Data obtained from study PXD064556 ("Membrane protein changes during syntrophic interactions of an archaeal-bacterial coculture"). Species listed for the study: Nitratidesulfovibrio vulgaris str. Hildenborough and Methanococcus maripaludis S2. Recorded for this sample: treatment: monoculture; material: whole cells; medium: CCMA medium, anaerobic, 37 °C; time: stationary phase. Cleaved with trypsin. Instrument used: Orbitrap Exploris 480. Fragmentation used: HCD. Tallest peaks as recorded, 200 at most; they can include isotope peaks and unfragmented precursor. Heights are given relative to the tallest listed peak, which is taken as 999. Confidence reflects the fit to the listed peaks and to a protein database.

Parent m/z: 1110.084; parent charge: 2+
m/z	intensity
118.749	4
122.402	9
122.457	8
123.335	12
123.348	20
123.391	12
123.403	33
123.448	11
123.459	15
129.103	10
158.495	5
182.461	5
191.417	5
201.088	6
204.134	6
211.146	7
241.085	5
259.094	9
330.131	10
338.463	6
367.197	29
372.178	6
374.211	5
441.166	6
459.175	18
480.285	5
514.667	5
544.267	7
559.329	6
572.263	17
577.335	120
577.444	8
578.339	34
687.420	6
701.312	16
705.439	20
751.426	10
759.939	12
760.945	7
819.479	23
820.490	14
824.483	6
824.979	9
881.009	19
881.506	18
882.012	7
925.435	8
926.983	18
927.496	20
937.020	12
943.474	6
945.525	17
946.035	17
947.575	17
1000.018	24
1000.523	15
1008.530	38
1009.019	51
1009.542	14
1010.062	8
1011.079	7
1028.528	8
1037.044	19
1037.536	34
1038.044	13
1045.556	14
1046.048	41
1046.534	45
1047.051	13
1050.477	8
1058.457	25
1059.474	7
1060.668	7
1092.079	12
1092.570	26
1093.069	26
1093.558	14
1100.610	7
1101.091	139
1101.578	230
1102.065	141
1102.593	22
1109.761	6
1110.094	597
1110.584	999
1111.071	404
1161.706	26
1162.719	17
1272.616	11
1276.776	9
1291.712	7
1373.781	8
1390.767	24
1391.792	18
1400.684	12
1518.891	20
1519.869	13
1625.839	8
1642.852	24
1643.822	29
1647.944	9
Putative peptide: EAEELEKNDTLKNKPLYGK
Reliability: secure, 99%
Competing matches: none close
Formula: C97H159N25O34
Theoretical neutral mass: 2218.1481 Da
Matched intensity: 45%
Bonds covered: 17 of 18
Protein match: Glutamyl-tRNA(Gln) amidotransferase subunit A (gatA, Q6LX43)
Location: 32-50
Protein's organism: Methanococcus maripaludis
Observed mass: 2218.153 Da
Residues whose order the peaks leave open: N8-D9
Fragment matches:
ion	m/z
y(2)	204.134
y(3)	367.197
y(4)	480.285
y(5)	577.335
y(6)	705.439
y(7)	819.479
y(8)	947.575
y(9)	1060.668
y(10)	1161.706
y(12)	1390.767
y(13)	1518.891
y(13)(2+)	759.939
y(14)	1647.944
y(15)(2+)	881.009
y(16)(2+)	945.525
y(17)(2+)	1010.062
y(18)(2+)	1045.556
b(2)	201.088
b(3)	330.131
b(4)	459.175
b(5)	572.263
b(6)	701.312
b(9)	1058.457
b(11)	1272.616
b(12)	1400.684
b(14)	1642.852
b(16)(2+)	926.983
b(17)(2+)	1008.530
b(18)(2+)	1037.044
y(1)-H2O	129.103
y(13)-NH3(2+)	751.426
y(16)-NH3(2+)	937.020
b(4)-H2O	441.166
b(8)-H2O	925.435
b(14)-NH3	1625.839
b(17)-NH3(2+)	1000.018
b(18)-NH3(2+)	1028.528
a(5)	544.267
precursor-H2O(2+)	1101.091
precursor-NH3(2+)	1101.578
precursor(2+)	1110.094
internal PL	211.146
internal EE-H2O	241.085
internal EE	259.094
internal EEL	372.178
internal PLY	374.211
y(5) isotope	578.339
y(7) isotope	820.490
y(15)(2+) isotope	881.506
y(15)(2+) 2nd isotope	882.012
b(17)-NH3(2+) isotope	1000.523
y(10) isotope	1162.719